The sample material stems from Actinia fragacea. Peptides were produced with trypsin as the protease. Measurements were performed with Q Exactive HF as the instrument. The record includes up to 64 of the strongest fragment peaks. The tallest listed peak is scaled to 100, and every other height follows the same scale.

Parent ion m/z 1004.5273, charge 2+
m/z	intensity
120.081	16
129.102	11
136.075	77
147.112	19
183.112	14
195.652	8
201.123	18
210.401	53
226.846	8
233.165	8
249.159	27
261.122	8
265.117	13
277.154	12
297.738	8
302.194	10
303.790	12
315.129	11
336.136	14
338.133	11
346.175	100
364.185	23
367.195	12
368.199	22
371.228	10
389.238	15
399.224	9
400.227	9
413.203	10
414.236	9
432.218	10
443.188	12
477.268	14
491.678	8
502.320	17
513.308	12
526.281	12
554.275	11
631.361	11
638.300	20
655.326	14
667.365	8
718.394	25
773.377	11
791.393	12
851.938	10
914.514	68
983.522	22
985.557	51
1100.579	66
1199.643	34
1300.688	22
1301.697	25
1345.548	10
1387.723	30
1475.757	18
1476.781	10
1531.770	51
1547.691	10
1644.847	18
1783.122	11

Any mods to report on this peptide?
None to report.

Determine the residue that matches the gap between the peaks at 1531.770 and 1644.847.
The spacing of 113.077 matches leucine or isoleucine (L/I), whose residue mass is 113.084.

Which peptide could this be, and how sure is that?
VTYLGSSTVDAPVSEIELK
Estimated confidence: near certain, 99%

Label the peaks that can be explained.
b3-H2O = 346.175, immonium Y = 136.075, y8 = 914.514, y10 = 1100.579, y9 = 985.557, y15 = 1531.770, y11 = 1199.643, y13 = 1387.723, internal YL-CO = 249.159, y12 isotope = 1301.697, y6 = 718.394, b3 = 364.185, y12 = 1300.688, y1 = 147.112, y16 = 1644.847, b2 = 201.123, y4 = 502.320, y3 = 389.238, b4 = 477.268, b2-H2O = 183.112, internal PVSEIE = 655.326, internal TY = 265.117, internal YL = 277.154, b8-H2O = 791.393, internal PVSEI = 526.281, y1-H2O = 129.102, y5 = 631.361, y3-H2O = 371.228, internal PVSE = 413.203

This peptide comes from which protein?
Rab GTPase-activating protein 1-like isoform X1 (LOC116296915, A0A6P8I863, Actinia tenebrosa), residues 197 to 215.

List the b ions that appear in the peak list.
b2, b3 and b4.

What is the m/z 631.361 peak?
m/z 631.361 = y5; the last 5 residues (EIELK), charge 1+.

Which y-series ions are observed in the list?
y1, y3, y4, y5, y6, y8, y9, y10, y11, y12, y13, y15 and y16.